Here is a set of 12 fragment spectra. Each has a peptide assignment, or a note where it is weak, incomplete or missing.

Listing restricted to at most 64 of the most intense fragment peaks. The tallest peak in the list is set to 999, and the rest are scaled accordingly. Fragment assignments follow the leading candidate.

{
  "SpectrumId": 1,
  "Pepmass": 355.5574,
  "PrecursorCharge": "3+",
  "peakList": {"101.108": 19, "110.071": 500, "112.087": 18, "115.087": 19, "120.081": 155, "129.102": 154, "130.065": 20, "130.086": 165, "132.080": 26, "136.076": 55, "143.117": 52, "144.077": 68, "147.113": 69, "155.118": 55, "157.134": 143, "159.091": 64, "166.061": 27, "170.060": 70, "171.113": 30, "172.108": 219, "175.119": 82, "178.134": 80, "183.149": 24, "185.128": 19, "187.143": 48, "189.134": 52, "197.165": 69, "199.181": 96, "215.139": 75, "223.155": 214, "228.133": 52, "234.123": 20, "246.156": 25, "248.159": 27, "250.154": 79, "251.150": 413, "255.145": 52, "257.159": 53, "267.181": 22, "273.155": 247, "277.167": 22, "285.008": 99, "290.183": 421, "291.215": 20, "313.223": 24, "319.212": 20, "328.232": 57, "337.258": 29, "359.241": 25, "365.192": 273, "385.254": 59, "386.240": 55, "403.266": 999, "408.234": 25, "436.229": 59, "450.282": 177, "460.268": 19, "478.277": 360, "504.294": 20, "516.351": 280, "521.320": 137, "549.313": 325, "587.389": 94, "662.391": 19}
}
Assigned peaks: y1 +R[Methyl] = 189.134 | y2 +T = 290.183 | y3 +I = 403.266 | y4 +I = 516.351 | y5 +A = 587.389 | b2 +HL = 251.150 | b4 +GG = 365.192 | b5 +L = 478.277 | b6 +A = 549.313 | b7 +I = 662.391 | y1-NH3 = 172.108 | y2-NH3 = 273.155 | y3-H2O = 385.254 | y3-NH3 = 386.240 | b5-H2O = 460.268 | a2 = 223.155 | a5 = 450.282 | a6 = 521.320 | internal-LG-CO = 143.117 | internal-LA-CO = 157.134 | internal-LG = 171.113 | internal-LA = 185.128 | internal-IT-CO = 187.143 | internal-IT = 215.139 | internal-LGG = 228.133 | imm(H) = 110.071
ID: HLGGLAIITR[Methyl]
Match probability: 0.90
Modifications: methylation on R10
Share of listed intensity explained: 72%

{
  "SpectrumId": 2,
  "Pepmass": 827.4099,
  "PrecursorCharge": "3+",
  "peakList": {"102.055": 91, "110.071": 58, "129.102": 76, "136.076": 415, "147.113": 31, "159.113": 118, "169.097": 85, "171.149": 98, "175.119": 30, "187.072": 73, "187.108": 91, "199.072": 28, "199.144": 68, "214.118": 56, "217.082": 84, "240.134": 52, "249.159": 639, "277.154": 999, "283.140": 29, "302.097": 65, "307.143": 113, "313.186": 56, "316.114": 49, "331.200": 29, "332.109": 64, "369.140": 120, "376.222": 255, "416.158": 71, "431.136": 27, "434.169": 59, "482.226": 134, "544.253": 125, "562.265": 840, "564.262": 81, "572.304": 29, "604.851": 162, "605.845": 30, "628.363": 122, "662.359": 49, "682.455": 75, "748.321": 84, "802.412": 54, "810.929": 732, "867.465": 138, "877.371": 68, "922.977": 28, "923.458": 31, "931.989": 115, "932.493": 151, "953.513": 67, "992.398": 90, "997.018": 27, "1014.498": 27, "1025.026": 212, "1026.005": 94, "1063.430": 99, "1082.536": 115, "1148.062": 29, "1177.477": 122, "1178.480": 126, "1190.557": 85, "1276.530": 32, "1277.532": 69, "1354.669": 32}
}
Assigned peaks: y1 +R = 175.119 | y5 = 628.363 | y8 +PVE = 953.513 | y10^2+ +RV = 604.851 | y11^2+ +D = 662.359 | y14^2+ +PAE = 810.929 | y15^2+ +I = 867.465 | y16^2+ +E = 931.989 | y18^2+ +GE = 1025.026 | y19^2+ +D = 1082.536 | y21^2+ +SE = 1190.557 | b2 +VS = 187.108 | y14-NH3^2+ = 802.412 | y16-H2O^2+ = 922.977 | b2-H2O = 169.097 | a2 = 159.113 | internal-EDG = 302.097 | internal-GEE = 316.114 | internal-SED = 332.109 | imm(E) = 102.055 | y16^2+ isotope = 932.493
ID: VSEDGEEIPAEDRVPVEKPMPR selected as M+1
Match probability: 0.99
Modifications: none
Share of listed intensity explained: 32%

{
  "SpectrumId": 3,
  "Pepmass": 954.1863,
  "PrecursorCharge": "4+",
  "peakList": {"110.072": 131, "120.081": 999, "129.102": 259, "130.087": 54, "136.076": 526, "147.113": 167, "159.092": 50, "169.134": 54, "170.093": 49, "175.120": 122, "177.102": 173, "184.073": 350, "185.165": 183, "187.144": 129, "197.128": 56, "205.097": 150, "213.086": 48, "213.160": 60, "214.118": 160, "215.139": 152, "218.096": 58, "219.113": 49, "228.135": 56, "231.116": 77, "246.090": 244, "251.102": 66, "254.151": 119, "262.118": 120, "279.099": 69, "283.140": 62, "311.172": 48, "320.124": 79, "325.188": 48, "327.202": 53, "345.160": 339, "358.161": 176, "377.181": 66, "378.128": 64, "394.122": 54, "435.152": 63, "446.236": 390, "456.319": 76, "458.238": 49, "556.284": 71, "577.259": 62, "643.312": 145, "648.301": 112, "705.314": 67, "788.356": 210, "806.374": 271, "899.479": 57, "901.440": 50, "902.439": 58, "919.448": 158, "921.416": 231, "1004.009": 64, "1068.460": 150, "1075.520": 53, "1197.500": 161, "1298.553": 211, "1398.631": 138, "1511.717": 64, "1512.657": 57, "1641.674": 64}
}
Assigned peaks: y1 +K = 147.113 | y5 = 556.284 | y6 +S = 643.312 | y8 +DY = 921.416 | y9 +F = 1068.460 | y10 +E = 1197.500 | y11 +T = 1298.553 | y13 +DV = 1512.657 | y14 +E = 1641.674 | b5 = 577.259 | b6 +A = 648.301 | b7 +G = 705.314 | b8 +T = 806.374 | b9 +L = 919.448 | y1-H2O = 129.102 | y1-NH3 = 130.087 | b3-H2O = 283.140 | b8-H2O = 788.356 | b9-H2O = 901.440 | b9-NH3 = 902.439 | internal-GF-CO = 177.102 | internal-LV-CO = 185.165 | internal-TL-CO = 187.144 | internal-TL-H2O = 197.128 | internal-GF = 205.097 | internal-LV = 213.160 | internal-VN = 214.118 | internal-TL = 215.139 | internal-NM-CO = 218.096 | internal-FA = 219.113 | internal-MV = 231.116 | internal-NM = 246.090 | internal-YS = 251.102 | internal-GFD = 320.124 | internal-VNM = 345.160 | internal-LED = 358.161 | internal-YVN = 377.181 | internal-FDD = 378.128 | internal-DDY = 394.122 | internal-GFDD = 435.152 | internal-NMVL = 458.238 | imm(H) = 110.072 | imm(F) = 120.081 | imm(Y) = 136.076
ID: GDKEFAGTLVGFDDYVNMVLEDVTEFDYSGNHTK selected as M+1
Match probability: 0.70
Competing matches: GDKEFAGTLVGFDDYVN[Deamidated]MVLEDVTEFDYSGNHTK [0.20]

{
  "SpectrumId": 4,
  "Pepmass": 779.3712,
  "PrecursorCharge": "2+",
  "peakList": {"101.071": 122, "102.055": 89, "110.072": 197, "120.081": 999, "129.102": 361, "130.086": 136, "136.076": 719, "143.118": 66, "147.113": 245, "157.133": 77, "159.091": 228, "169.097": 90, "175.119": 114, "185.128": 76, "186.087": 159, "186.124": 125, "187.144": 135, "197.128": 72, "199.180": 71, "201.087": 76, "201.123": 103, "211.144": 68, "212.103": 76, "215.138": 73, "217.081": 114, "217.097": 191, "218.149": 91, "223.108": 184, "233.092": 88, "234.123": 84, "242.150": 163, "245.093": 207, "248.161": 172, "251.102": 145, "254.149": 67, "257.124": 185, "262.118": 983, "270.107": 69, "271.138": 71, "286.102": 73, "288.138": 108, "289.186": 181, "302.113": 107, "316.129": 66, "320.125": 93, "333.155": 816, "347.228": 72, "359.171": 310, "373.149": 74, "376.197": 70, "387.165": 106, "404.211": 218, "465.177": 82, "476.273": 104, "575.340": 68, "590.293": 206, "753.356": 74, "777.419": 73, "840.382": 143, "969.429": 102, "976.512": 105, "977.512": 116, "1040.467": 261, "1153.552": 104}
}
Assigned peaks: y1 +K = 147.113 | y2 +A = 218.149 | y3 +A = 289.186 | y4 +D = 404.211 | y5 +W = 590.293 | y6 +Y = 753.356 | y7 +S = 840.382 | y8 +E = 969.429 | y9 +A = 1040.467 | b2 +FN = 262.118 | b3 +A = 333.155 | y1-H2O = 129.102 | y1-NH3 = 130.086 | y2-NH3 = 201.123 | b2-NH3 = 245.093 | b3-NH3 = 316.129 | b4-NH3 = 387.165 | a2 = 234.123 | internal-AI-CO = 157.133 | internal-AI = 185.128 | internal-NA = 186.087 | internal-AE = 201.087 | internal-ES = 217.081 | internal-SY-CO = 223.108 | internal-SY-H2O = 233.092 | internal-SY = 251.102 | internal-NAA = 257.124 | internal-WD = 302.113 | internal-WDA = 373.149 | internal-YWD = 465.177 | imm(E) = 102.055 | imm(F) = 120.081 | imm(Y) = 136.076 | imm(W) = 159.091
ID: FNAAIAESYWDAAK selected as M+1
Match probability: 0.99
Modifications: none
Share of listed intensity explained: 71%

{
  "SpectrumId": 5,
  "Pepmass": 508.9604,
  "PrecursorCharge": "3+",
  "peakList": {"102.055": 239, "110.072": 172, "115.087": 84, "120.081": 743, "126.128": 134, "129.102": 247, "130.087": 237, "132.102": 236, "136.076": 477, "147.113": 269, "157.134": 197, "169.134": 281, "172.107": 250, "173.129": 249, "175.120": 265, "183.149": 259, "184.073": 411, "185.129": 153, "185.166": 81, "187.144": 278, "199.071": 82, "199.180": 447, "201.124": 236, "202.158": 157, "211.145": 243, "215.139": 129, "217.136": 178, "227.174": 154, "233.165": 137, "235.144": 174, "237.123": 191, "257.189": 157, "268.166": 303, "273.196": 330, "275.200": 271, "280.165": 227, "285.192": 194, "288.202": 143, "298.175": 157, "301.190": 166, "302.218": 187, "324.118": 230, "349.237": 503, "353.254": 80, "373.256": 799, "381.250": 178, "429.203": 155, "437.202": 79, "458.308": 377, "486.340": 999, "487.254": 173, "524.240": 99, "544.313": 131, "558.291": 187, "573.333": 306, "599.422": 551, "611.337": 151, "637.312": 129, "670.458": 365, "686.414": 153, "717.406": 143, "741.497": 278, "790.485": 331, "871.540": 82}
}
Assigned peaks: y2 +IR[Methyl] = 302.218 | y3 +A = 373.256 | y4 +I = 486.340 | y5 +L = 599.422 | y6 +A = 670.458 | y7 +A = 741.497 | y1-NH3 = 172.107 | y2-NH3 = 285.192 | b3-H2O = 324.118 | b4-H2O = 437.202 | b5-H2O = 524.240 | b6-H2O = 637.312 | a1 = 102.055 | internal-PLS-H2O = 280.165 | internal-PLS = 298.175 | internal-PLSLEA = 611.337
ID: EDPLSLEAALIAIR[Methyl]
Match probability: 0.35

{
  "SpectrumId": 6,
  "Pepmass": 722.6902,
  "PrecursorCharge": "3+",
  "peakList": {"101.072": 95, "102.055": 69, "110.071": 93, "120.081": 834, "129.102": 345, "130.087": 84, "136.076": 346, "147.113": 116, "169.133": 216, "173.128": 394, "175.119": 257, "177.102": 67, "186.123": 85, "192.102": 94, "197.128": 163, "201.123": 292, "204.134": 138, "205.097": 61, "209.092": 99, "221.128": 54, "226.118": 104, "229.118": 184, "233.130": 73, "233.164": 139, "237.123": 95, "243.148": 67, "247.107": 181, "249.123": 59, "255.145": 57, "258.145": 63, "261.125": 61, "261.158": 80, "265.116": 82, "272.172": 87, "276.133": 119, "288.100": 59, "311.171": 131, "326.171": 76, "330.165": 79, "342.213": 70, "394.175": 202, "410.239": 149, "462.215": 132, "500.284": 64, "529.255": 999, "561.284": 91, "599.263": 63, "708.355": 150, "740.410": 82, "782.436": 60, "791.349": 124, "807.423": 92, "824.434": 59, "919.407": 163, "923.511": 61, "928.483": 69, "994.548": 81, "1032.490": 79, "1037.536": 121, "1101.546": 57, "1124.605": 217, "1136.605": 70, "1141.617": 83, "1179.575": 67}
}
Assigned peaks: y1 +K = 147.113 | y4 +GEE = 462.215 | y5 +V = 561.284 | y6 +F = 708.355 | y7 +V = 807.423 | y11 = 1179.575 | b2 +SI = 201.123 | b3 +E = 330.165 | y1-H2O = 129.102 | y1-NH3 = 130.087 | y2-H2O = 258.145 | a2 = 173.128 | internal-PVE = 326.171 | internal-PVESAD = 599.263 | imm(E) = 102.055 | imm(F) = 120.081 | imm(Y) = 136.076
ID: SIEAPYPVESADVVFVGEEK selected as M+1
Match probability: 0.90
Modifications: none
Share of listed intensity explained: 36%

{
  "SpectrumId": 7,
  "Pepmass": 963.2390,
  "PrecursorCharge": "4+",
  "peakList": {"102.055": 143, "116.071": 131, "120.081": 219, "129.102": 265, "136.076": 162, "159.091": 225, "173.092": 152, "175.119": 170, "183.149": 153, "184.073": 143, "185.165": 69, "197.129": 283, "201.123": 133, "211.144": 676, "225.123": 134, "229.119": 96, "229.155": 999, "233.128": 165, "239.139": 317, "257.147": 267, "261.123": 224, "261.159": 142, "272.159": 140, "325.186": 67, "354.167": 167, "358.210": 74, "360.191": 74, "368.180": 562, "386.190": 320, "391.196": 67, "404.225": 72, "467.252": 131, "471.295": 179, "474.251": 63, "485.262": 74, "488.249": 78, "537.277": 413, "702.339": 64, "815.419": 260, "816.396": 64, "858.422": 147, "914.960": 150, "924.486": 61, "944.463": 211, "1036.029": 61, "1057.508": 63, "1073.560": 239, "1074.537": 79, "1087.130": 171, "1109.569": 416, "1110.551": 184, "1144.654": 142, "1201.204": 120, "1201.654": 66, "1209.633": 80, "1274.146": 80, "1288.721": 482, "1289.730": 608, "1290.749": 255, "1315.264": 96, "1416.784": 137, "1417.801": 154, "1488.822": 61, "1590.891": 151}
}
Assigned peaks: y1 +R = 175.119 | y9 = 1073.560 | y9^2+ = 537.277 | y15^2+ = 858.422 | y16^2+ +L = 914.960 | y18^2+ +EL = 1036.029 | y19^2+ +F = 1109.569 | y21^2+ +SI = 1209.633 | y22^2+ +Q[Deamidated] = 1274.146 | b7 = 702.339 | b8 +L = 815.419 | b9 +E = 944.463 | internal-PYV = 360.191 | imm(E) = 102.055 | imm(F) = 120.081 | imm(Y) = 136.076
ID: GSDKTNVLEPYVQ[Deamidated]SIFELLNTIAQDPNRSEALMR
Match probability: 0.60
Competing matches: GSDKTNVLEPYVQSIFELLNTIAQDPNRSEALMR selected as M+1 [0.25]

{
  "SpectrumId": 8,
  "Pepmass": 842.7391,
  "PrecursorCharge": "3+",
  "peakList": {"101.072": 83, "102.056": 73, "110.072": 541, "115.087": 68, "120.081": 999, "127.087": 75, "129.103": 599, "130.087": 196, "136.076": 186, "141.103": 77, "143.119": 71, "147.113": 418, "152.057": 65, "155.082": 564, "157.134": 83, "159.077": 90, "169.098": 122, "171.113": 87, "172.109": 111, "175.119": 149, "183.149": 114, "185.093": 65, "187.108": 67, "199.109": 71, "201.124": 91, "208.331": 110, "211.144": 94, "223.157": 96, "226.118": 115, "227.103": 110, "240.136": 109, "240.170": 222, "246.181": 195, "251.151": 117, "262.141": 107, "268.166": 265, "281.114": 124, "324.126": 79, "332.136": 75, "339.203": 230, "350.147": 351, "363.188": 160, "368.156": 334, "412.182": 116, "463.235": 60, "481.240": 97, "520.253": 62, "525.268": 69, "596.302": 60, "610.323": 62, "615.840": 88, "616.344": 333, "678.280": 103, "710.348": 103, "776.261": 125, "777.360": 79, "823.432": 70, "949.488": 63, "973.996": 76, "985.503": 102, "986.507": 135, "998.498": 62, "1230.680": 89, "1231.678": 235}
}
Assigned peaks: y1 +K = 147.113 | y2 +D = 262.141 | y3 +T = 363.188 | y9 = 949.488 | b3 +ETH = 368.156 | b4 +L = 481.240 | y1-H2O = 129.103 | y1-NH3 = 130.087 | y19-H3PO4^2+ = 973.996 | b3-H2O = 350.147 | b4-H2O = 463.235 | b5-H2O = 520.253 | a1 = 102.056 | internal-LGP = 268.166 | imm(H) = 110.072 | imm(F) = 120.081
ID: ETHLGPLSSPFSRS[Phospho]PSTSTITDK selected as M+1
Match probability: 0.40
Competing matches: ETHLGPLSS[Phospho]PFSRSPSTSTITDK selected as M+1 [0.25]; ETHLGPLSSPFS[Phospho]RSPSTSTITDK selected as M+1 [0.10]; ETHLGPLS[Phospho]SPFSRSPSTSTITDK selected as M+1 [0.05]

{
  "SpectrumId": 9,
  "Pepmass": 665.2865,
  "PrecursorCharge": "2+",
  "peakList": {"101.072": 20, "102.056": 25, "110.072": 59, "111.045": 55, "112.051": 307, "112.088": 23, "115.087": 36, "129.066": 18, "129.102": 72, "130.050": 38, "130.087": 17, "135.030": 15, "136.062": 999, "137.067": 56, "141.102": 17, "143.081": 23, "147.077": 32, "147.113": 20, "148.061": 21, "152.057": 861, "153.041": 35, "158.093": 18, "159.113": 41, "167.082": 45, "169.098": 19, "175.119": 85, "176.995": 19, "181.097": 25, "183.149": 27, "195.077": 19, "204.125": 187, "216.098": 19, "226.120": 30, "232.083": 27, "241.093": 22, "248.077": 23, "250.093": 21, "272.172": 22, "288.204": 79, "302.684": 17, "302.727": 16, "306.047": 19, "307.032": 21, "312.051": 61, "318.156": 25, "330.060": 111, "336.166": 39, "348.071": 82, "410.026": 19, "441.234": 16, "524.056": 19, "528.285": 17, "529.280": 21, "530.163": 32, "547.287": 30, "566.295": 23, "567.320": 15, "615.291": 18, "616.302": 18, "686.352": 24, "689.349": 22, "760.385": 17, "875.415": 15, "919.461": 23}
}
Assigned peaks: y1 +R = 175.119 | y2 +I = 288.204 | y7 = 689.349 | y8 +A = 760.385 | y1-NH3 = 158.093 | b3-H2O = 241.093 | parent-H3PO4^2+ = 615.291 | imm(R-NH3) = 112.088
ID: GSNAS[Phospho]AASAGADIR selected as M+2
Match probability: 0.45

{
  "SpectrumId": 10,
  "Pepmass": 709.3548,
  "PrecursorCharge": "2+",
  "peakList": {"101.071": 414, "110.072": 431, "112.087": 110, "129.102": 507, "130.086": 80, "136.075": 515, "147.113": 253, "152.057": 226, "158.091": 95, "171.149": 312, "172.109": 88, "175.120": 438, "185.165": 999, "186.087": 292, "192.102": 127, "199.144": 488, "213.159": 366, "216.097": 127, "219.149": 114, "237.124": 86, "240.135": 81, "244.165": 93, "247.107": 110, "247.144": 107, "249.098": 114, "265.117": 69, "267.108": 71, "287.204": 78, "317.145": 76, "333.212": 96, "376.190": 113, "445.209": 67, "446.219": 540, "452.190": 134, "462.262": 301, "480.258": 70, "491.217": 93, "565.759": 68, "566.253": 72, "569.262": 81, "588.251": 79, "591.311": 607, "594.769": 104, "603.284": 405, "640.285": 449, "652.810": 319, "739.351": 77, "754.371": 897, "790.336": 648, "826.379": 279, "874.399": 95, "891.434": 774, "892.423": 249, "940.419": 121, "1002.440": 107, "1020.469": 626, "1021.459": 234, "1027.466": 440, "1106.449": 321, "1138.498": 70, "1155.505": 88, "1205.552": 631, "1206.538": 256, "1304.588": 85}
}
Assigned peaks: y1 +R = 175.120 | y5 = 591.311 | y6 +Y = 754.371 | y7 +H = 891.434 | y7^2+ = 446.219 | y8 +E = 1020.469 | y10 +GQ = 1205.552 | y10^2+ = 603.284 | y11^2+ +V = 652.810 | b2 +IV = 213.159 | y1-NH3 = 158.091 | y7-NH3 = 874.399 | y9-H2O^2+ = 565.759 | y9-NH3^2+ = 566.253 | y10-NH3^2+ = 594.769 | a2 = 185.165 | internal-GQ = 186.087 | internal-EH-H2O = 249.098 | internal-EH = 267.108 | internal-GQEH = 452.190 | imm(Q) = 101.071 | imm(H) = 110.072 | imm(R-NH3) = 112.087 | imm(Y) = 136.075
ID: IVGQEHYE[Methyl]TATR
Match probability: 0.80

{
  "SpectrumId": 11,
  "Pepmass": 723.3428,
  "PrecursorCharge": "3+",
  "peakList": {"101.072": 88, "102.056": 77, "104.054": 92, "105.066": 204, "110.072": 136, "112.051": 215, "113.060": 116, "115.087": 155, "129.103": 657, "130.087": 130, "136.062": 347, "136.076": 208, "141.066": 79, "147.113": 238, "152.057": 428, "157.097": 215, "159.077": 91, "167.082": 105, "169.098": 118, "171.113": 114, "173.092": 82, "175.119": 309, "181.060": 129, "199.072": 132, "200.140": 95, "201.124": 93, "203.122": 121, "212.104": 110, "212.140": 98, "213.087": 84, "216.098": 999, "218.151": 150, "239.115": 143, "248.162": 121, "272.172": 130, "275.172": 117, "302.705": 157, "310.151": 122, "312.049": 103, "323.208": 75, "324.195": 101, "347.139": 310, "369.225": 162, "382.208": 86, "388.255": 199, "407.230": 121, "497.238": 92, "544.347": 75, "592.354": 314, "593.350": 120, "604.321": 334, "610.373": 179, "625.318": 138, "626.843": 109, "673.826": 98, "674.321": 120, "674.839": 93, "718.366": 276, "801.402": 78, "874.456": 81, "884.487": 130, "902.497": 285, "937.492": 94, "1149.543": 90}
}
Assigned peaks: y1 +K = 147.113 | y2 +A = 218.151 | y3 +G = 275.172 | y4 +L = 388.255 | y6 +GV = 544.347 | y1-H2O = 129.103 | y1-NH3 = 130.087 | y2-H2O = 200.140 | y2-NH3 = 201.124 | y10-H3PO4 = 902.497 | b10-H2O = 1149.543 | imm(Q) = 101.072 | imm(M) = 104.054
ID: LTS[Phospho]AIRSQMVS[Phospho]STTGVLGAK selected as M+1
Match probability: 0.15
Competing matches: LT[Phospho]SAIRSQMVS[Phospho]STTGVLGAK selected as M+1 [0.15]; LTS[Phospho]AIRSQMVSS[Phospho]TTGVLGAK selected as M+1 [0.10]; LT[Phospho]SAIRSQMVSS[Phospho]TTGVLGAK selected as M+1 [0.10]

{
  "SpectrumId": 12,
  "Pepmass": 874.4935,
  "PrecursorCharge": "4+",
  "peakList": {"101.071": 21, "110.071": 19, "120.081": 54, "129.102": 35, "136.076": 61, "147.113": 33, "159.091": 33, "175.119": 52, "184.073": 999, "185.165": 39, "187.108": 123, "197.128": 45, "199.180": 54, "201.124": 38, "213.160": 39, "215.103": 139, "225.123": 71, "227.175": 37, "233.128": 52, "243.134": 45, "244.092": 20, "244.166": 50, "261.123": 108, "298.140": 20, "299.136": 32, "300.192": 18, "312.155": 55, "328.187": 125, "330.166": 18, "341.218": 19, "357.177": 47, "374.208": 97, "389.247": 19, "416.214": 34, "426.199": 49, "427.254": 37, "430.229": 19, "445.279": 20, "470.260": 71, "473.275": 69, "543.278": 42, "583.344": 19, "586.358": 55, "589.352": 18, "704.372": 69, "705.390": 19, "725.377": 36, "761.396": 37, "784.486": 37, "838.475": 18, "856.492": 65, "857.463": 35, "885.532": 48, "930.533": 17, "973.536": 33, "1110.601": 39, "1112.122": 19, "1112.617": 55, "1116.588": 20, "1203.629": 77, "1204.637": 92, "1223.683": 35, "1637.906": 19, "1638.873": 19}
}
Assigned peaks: y1 +K = 147.113 | y3 +EI = 389.247 | y5 +IS = 589.352 | y6 +D = 704.372 | y7 +G = 761.396 | y10 +HVL = 1110.601 | y11 +I = 1223.683 | y13^2+ +SV = 705.390 | y15 +ID = 1637.906 | y20^2+ = 1112.122 | b2 +DV = 215.103 | b3 +I = 328.187 | b4 +V = 427.254 | b9 = 856.492 | y1-H2O = 129.102 | y8-NH3 = 857.463 | b8-H2O = 725.377 | b9-H2O = 838.475 | a2 = 187.108 | a3 = 300.192 | internal-ISE-H2O = 312.155 | internal-ISE = 330.166 | internal-LPY = 374.208 | internal-ISSQ = 416.214 | internal-PYLV = 473.275 | internal-PYLVI = 586.358 | imm(Q) = 101.071 | imm(H) = 110.071 | imm(Y) = 136.076 | y20^2+ isotope = 1112.617
ID: DVIVSGTAISSQLPYLVIIDSVIHVLGDISEIK selected as M+1
Match probability: 0.90
Modifications: none
Share of listed intensity explained: 37%

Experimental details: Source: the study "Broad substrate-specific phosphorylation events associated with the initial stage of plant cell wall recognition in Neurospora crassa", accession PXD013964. Taxon: Neurospora crassa. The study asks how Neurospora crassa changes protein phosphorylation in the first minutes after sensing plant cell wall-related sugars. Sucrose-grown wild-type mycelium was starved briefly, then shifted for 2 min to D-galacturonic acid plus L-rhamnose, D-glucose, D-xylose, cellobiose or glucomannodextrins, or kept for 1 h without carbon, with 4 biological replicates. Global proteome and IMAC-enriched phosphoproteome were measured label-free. The enzyme used for digestion was trypsin. The mass spectrometer was Q Exactive.